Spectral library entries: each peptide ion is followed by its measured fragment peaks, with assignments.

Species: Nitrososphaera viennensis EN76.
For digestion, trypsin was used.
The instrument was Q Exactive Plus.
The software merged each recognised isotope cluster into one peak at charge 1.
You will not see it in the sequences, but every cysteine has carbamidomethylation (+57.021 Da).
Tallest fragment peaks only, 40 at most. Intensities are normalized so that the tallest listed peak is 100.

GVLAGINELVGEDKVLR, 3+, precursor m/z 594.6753
Ion at 129.102, int. 48 = a_2
Ion at 143.118, int. 6
Ion at 149.044, int. 6
Ion at 157.097, int. 23 = b_2
Ion at 157.134, int. 12 = LA-CO internal
Ion at 175.119, int. 8 = y_1
Ion at 185.129, int. 10 = LA internal
Ion at 221.084, int. 8
Ion at 225.159, int. 7
Ion at 228.135, int. 5 = IN internal
Ion at 239.095, int. 12
Ion at 240.095, int. 8
Ion at 242.149, int. 10 = LAG internal
Ion at 243.134, int. 3 = EL internal
Ion at 244.093, int. 14 = NE internal
Ion at 270.181, int. 23 = b_3
Ion at 285.008, int. 39
Ion at 285.156, int. 7 = GIN internal
Ion at 288.202, int. 3 = y_2
Ion at 299.060, int. 22
Ion at 327.238, int. 3
Ion at 355.070, int. 61
Ion at 356.068, int. 100
Ion at 357.176, int. 11 = INE internal
Ion at 414.197, int. 8 = GINE internal
Ion at 419.996, int. 2
Ion at 485.235, int. 3
Ion at 515.369, int. 6 = y_4
Ion at 527.284, int. 2
Ion at 545.295, int. 6
Ion at 630.399, int. 2 = y_5
Ion at 636.352, int. 7 = y_11^2
Ion at 759.439, int. 3 = y_6
Ion at 816.456, int. 57 = y_7
Ion at 915.527, int. 50 = y_8
Ion at 1028.609, int. 20 = y_9
Ion at 1157.651, int. 5 = y_10
Ion at 1271.687, int. 12 = y_11
Ion at 1441.797, int. 9 = y_13
Ion at 1512.832, int. 11 = y_14
ID confidence: almost certain

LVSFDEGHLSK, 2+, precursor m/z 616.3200
Ion at 86.097, int. 60 = immonium L/I
Ion at 97.424, int. 2
Ion at 100.168, int. 2
Ion at 104.656, int. 2
Ion at 117.239, int. 2
Ion at 124.504, int. 2
Ion at 126.356, int. 2
Ion at 129.102, int. 6 = y_1-H2O
Ion at 147.113, int. 4 = y_1
Ion at 185.165, int. 100 = a_2
Ion at 200.139, int. 6
Ion at 204.045, int. 2
Ion at 207.113, int. 13 = SF-CO internal
Ion at 213.160, int. 42 = b_2
Ion at 234.146, int. 2 = y_2
Ion at 235.109, int. 4 = SF internal
Ion at 502.047, int. 3
Ion at 510.244, int. 3 = y_9^2
Ion at 645.257, int. 3
Ion at 647.986, int. 3
Ion at 670.349, int. 5 = y_6
Ion at 673.253, int. 4
Ion at 768.648, int. 3
Ion at 785.376, int. 13 = y_7
Ion at 786.345, int. 6
Ion at 932.437, int. 6 = y_8
Ion at 1019.479, int. 68 = y_9
ID confidence: almost certain

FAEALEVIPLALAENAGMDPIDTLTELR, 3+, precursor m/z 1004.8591
Ion at 211.144, int. 7 = IP internal
Ion at 219.113, int. 11 = b_2
Ion at 272.124, int. 4 = AEA internal
Ion at 282.181, int. 15 = PLA internal
Ion at 288.203, int. 15 = y_2
Ion at 314.172, int. 5 = EAL internal
Ion at 348.155, int. 10 = b_3
Ion at 395.266, int. 8 = IPLA internal
Ion at 413.241, int. 5 = ALEV internal
Ion at 417.246, int. 5 = y_3
Ion at 419.192, int. 12 = b_4
Ion at 466.302, int. 6 = PLALA internal
Ion at 504.282, int. 5 = a_5
Ion at 518.294, int. 9 = y_4
Ion at 532.277, int. 8 = b_5
Ion at 595.348, int. 8 = PLALAE internal
Ion at 613.320, int. 5
Ion at 631.362, int. 6
Ion at 661.320, int. 15 = b_6
Ion at 709.389, int. 6
Ion at 732.421, int. 19 = y_6
Ion at 742.379, int. 3 = b_7-H2O
Ion at 760.388, int. 23 = b_7
Ion at 780.425, int. 10
Ion at 820.428, int. 3
Ion at 837.446, int. 4
Ion at 847.451, int. 17 = y_7
Ion at 873.475, int. 16 = b_8
Ion at 893.511, int. 3
Ion at 960.533, int. 4 = y_8
Ion at 1057.589, int. 100 = y_9
Ion at 1083.515, int. 10
Ion at 1154.644, int. 6 = b_11
Ion at 1172.616, int. 37 = y_10
Ion at 1303.655, int. 13 = y_11
Ion at 1360.679, int. 57 = y_12
Ion at 1431.719, int. 13 = y_13
Ion at 1545.745, int. 7 = y_14
Ion at 1674.811, int. 3 = y_15
Ion at 1745.849, int. 4 = y_16
ID confidence: almost certain

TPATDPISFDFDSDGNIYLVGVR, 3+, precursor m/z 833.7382
Ion at 175.071, int. 3 = DS-CO internal
Ion at 175.119, int. 14 = y_1
Ion at 203.067, int. 3 = DS internal
Ion at 207.113, int. 4 = SF-CO internal
Ion at 221.430, int. 2
Ion at 223.011, int. 4
Ion at 235.108, int. 7 = SF internal
Ion at 246.633, int. 2
Ion at 249.161, int. 2
Ion at 263.102, int. 15 = FD internal
Ion at 270.145, int. 2 = b_3
Ion at 274.186, int. 3 = y_2
Ion at 331.208, int. 41 = y_3
Ion at 350.136, int. 7 = SFD internal
Ion at 378.131, int. 2 = DFD internal
Ion at 385.117, int. 2
Ion at 385.172, int. 12 = PATD internal
Ion at 430.277, int. 24 = y_4
Ion at 468.209, int. 3 = b_5-H2O
Ion at 486.218, int. 32 = b_5
Ion at 543.361, int. 36 = y_5
Ion at 560.271, int. 4 = PISFD internal
Ion at 696.355, int. 22 = b_7
Ion at 706.425, int. 100 = y_6
Ion at 783.380, int. 13 = b_8
Ion at 819.512, int. 7 = y_7
Ion at 820.503, int. 3
Ion at 933.565, int. 3 = y_8
Ion at 990.568, int. 18 = y_9
Ion at 1045.487, int. 17 = b_10
Ion at 1083.567, int. 2
Ion at 1192.611, int. 15 = y_11
Ion at 1307.612, int. 10
Ion at 1761.962, int. 3
ID confidence: almost certain

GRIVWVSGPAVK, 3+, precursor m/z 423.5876
Ion at 129.102, int. 10 = y_1-H2O
Ion at 130.065, int. 28
Ion at 132.886, int. 4
Ion at 134.822, int. 3
Ion at 137.033, int. 3
Ion at 147.113, int. 4 = y_1
Ion at 159.092, int. 47 = immonium W
Ion at 169.097, int. 6 = PA internal
Ion at 181.854, int. 3
Ion at 187.087, int. 17
Ion at 191.913, int. 3
Ion at 214.130, int. 6 = b_2
Ion at 223.854, int. 4
Ion at 230.841, int. 3
Ion at 234.380, int. 4
Ion at 237.024, int. 3
Ion at 238.953, int. 3
Ion at 242.114, int. 6 = SGP internal
Ion at 246.181, int. 9 = y_2
Ion at 285.154, int. 4
Ion at 295.931, int. 4
Ion at 313.150, int. 7 = SGPA internal
Ion at 341.727, int. 5
Ion at 384.221, int. 4
Ion at 398.286, int. 9 = a_4
Ion at 412.218, int. 7
Ion at 414.268, int. 9 = y_4
Ion at 426.283, int. 42 = b_4
Ion at 471.290, int. 8 = y_5
Ion at 481.925, int. 4
Ion at 554.377, int. 4
Ion at 558.323, int. 100 = y_6
Ion at 584.365, int. 11 = a_5
Ion at 612.358, int. 69 = b_5
Ion at 657.384, int. 4 = y_7
Ion at 897.238, int. 4
Ion at 924.169, int. 4
Ion at 1062.287, int. 7
Ion at 1103.526, int. 5
ID confidence: almost certain